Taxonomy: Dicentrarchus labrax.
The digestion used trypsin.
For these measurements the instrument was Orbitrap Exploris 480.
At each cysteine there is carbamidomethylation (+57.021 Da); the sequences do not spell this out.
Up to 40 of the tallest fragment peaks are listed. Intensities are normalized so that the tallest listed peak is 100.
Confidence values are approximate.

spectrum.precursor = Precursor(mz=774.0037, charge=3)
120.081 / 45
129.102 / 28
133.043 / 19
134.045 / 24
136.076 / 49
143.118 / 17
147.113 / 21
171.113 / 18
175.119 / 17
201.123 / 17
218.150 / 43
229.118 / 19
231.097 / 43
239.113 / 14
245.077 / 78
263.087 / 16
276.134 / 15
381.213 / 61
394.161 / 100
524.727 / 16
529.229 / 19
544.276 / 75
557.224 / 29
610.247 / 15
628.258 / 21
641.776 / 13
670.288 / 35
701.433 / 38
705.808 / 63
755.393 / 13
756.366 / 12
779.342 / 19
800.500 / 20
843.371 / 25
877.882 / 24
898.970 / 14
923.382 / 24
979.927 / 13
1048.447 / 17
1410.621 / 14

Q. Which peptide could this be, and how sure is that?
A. SHREPYYDYAGAFQCLVED (99%)

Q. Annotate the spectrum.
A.
134.05: y1
263.09: y2
1048.45: b8
524.73: b8²⁺
641.78: b10²⁺
670.29: b11²⁺
705.81: b12²⁺
779.34: b13²⁺
843.37: b14²⁺
923.38: b15²⁺
979.93: b16²⁺
245.08: y2-H2O
276.13: GAF internal
120.08: imm F
133.04: imm C(cam)
136.08: imm Y

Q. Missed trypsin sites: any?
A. The missed-cleavage count is 1, with no cut after R3.

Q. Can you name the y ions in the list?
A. y1 and y2.

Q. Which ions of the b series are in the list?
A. b8, b10, b11, b12, b13, b14, b15 and b16.

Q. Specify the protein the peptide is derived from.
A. Serotransferrin (C3TVB1), residues 193 to 211; the same sequence is also encoded elsewhere (other genes: 5).